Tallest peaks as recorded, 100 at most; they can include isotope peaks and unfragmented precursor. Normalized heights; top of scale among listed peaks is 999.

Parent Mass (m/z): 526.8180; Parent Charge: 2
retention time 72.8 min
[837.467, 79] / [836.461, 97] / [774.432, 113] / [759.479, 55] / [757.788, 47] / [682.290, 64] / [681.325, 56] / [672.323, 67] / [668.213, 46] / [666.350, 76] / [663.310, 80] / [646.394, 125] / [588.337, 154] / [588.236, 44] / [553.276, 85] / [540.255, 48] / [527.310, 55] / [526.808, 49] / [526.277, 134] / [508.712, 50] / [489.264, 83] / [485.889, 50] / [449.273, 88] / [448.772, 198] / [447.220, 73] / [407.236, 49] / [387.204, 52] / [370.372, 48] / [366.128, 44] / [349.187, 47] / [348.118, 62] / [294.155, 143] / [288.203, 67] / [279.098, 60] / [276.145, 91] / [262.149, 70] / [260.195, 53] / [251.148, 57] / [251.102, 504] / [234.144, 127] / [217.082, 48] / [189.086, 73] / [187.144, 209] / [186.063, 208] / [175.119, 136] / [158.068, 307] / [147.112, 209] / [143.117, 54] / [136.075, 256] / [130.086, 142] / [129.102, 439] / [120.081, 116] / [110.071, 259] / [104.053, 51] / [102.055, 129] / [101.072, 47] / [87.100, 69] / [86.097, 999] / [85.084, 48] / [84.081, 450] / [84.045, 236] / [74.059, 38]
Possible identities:
1) GVHLAIMAIK, firm, 99%
Modified residues: none
Chemical formula: C48H85N13O11S
Mass error: +0.2 ppm
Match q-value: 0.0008
Protein's organism: Bacillus atrophaeus
Peak annotations:
Imm-K-NH3: 84.081
Imm-K-NH3 isotope: 85.084
Imm-L/I: 86.097
Imm-L/I isotope: 87.100
Imm-M: 104.053
Imm-H: 110.071
a2: 129.102
y1-NH3: 130.086
y1: 147.112
y2: 260.195
b3-H2O: 276.145
b3: 294.155
internal AIMA: 387.204
b4: 407.236
y8²⁺: 448.772
y8²⁺ isotope: 449.273
y6: 646.394
y7: 759.479

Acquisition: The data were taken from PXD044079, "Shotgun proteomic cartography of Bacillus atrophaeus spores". The material is from Bacillus atrophaeus ATCC 9372. Sample details: strain: ATCC 9372; material: spores; extract: SDS-PAGE single band, trypsin digest. Digested with trypsin. Note that the instrument was Q Exactive HF.